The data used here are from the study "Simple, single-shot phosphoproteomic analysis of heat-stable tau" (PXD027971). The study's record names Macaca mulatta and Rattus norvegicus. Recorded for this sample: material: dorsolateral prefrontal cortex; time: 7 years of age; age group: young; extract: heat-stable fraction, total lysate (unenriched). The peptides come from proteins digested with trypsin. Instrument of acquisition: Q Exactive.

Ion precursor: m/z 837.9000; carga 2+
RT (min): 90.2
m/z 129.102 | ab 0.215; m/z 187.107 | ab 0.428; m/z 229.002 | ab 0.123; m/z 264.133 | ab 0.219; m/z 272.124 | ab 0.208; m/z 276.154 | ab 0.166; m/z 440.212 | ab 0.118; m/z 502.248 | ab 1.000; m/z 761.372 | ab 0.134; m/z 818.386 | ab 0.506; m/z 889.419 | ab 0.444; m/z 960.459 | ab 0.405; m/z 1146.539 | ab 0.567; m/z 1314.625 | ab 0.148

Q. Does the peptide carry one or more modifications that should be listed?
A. None to report.

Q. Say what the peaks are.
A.
276.154 y(2) +EK
502.248 y(4) +PE
761.372 y(7) +TSA
818.386 y(8) +G
889.419 y(9) +A
960.459 y(10) +A
1146.539 y(11) +W
272.124 b(3) +DVG
129.102 y(1)-H2O
1314.625 y(13)-H2O
187.107 a(2)

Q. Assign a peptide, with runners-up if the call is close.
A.
1) DVGASVWAAGTSAPEEK (confidence 99%)